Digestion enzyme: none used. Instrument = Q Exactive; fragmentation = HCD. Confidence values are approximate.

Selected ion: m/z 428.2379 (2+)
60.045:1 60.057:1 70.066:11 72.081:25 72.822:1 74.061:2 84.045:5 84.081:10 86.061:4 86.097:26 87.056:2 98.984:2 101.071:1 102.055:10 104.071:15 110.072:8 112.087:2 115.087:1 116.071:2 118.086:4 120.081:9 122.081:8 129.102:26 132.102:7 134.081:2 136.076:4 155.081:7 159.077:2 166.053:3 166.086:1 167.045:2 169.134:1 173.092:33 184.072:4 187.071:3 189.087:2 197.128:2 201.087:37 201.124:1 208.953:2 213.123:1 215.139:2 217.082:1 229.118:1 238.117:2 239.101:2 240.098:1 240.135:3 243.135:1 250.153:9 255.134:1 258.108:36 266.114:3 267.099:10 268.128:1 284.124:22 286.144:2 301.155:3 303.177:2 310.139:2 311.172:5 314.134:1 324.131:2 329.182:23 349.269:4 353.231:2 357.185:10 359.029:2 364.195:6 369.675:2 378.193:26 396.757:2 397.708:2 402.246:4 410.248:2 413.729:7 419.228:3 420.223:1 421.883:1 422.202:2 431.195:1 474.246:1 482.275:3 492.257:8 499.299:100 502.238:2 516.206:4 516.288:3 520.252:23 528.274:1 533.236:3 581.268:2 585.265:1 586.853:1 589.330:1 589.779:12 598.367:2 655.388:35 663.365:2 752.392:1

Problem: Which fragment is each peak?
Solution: [(303.177, "y3 +RGA"), (402.246, "y4 +V"), (499.299, "y5 +P"), (250.153, "y5²⁺"), (598.367, "y6 +V"), (655.388, "y7 +G"), (201.087, "b2 +AE"), (258.108, "b3 +G"), (482.275, "y5-NH3"), (240.098, "b3-H2O"), (173.092, "a2"), (419.228, "precursor-H2O²⁺"), (159.077, "int. EG-CO"), (169.134, "int. VP-CO"), (187.071, "int. EG"), (197.128, "int. VP"), (353.231, "int. PVR"), (410.248, "int. PVRG"), (70.066, "Imm-P"), (72.081, "Imm-V"), (84.045, "Imm-E-H2O"), (102.055, "Imm-E"), (112.087, "Imm-R-NH3")]

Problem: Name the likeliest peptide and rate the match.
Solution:
  AEGVPVRGA | 99%

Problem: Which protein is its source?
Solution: Protein YIF1B (YIF1B, Q5BJH7), residues 277 to 285.